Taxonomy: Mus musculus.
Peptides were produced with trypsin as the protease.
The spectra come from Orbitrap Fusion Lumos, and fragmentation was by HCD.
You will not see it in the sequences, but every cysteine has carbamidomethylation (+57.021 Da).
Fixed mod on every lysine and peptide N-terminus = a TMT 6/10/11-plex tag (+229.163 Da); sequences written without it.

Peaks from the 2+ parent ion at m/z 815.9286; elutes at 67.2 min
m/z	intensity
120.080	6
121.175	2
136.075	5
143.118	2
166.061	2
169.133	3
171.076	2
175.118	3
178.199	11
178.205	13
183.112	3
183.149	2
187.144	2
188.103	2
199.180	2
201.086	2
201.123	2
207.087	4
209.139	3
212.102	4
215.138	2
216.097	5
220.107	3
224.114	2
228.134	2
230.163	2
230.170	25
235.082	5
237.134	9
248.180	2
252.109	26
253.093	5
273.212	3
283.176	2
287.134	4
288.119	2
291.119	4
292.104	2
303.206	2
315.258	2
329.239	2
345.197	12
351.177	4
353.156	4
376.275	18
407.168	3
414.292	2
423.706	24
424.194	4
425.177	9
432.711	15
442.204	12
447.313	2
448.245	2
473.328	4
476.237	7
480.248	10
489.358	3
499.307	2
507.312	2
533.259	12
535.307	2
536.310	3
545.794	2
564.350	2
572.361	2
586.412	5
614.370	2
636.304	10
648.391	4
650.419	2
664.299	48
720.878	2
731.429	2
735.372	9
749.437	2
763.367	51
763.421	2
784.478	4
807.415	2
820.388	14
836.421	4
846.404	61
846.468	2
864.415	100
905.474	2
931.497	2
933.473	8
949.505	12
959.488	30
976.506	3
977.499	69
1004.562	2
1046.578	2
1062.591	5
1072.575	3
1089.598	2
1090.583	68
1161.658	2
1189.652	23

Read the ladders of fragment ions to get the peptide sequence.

The precursor appears at m/z 815.9286 with charge 2+; its neutral mass is 1629.843 Da.

b ions, from the N-terminus, starting at a proton (1.007):
b1 345.197: +344.190 = D with the terminal +229.16
b2 476.237: +131.040 = M
b3 533.259: +57.022 = G
b4 664.299: +131.040 = M
b5 763.367: +99.068 = V
b6 864.415: +101.048 = T
b7 977.499: +113.084 = L/I
b8 1090.583: +113.084 = L/I
b9 1189.652: +99.069 = V
The whole peptide (MH+ - H2O) lies 423.19 above the last b ion, matching residues left unassigned

Sequence with mass gaps: DMGMVTLLV[gap 423.19]. Each L may be isoleucine.

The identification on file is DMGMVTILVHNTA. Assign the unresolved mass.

The gap of 423.19 is HNTA, calculated 423.187.
Whole peptide: calculated 1629.842 Da, measured 1629.843.

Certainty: 99%
Matched peaks: 442.204 is y4+, 345.197 is b1+, 476.237 is b2+, 533.259 is b3+, 664.299 is b4+, 763.367 is b5+, 864.415 is b6+, 977.499 is b7+, 1090.583 is b8+, 1189.652 is b9+, 720.878 is b11++, 287.134 is y3-H2O+, 288.119 is y3-NH3+, 424.194 is y4-H2O+, 425.177 is y4-NH3+, 749.437 is y7-H2O+, 846.404 is b6-H2O+, 959.488 is b7-H2O+, 1072.575 is b8-H2O+, 448.245 is a2+, 636.304 is a4+, 735.372 is a5+, 836.421 is a6+, 949.505 is a7+, 1062.591 is a8+, 1161.658 is a9+, 807.415 is precursor-NH3++, 183.112 is internal VT-H2O, 187.144 is internal TI-CO, 188.103 is internal NT-CO, 201.123 is internal VT, 209.139 is internal VH-CO, 215.138 is internal TI, 216.097 is internal NT, 224.114 is internal HN-CO, 237.134 is internal VH, 252.109 is internal HN, 351.177 is internal VHN, 353.156 is internal HNT, 230.170 is intact tag